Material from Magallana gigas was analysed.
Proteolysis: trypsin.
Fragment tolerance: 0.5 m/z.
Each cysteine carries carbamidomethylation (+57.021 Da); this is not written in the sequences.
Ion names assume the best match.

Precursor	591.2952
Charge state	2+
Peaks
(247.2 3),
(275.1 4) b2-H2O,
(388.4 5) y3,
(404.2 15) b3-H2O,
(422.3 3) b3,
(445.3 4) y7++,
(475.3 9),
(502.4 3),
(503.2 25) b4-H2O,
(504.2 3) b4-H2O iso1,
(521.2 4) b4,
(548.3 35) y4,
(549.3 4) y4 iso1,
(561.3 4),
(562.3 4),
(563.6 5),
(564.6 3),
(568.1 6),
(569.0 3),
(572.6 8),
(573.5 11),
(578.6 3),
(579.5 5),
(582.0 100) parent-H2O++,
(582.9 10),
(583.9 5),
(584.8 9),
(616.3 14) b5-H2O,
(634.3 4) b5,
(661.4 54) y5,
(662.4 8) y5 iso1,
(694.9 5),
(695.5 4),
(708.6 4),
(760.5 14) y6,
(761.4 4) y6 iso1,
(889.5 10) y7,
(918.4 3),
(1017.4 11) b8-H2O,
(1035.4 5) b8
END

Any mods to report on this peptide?
No reportable modification.

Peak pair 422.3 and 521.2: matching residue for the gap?
Gap of 98.9 observed, consistent with residue mass 99.1 for valine (V).

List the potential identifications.
EYEVLCQIK
Probability correct: 99%
Lower-ranked matches: none in contention

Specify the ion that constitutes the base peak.
The signal at m/z 582.0 is annotated parent-H2O++: the whole peptide after loss of water.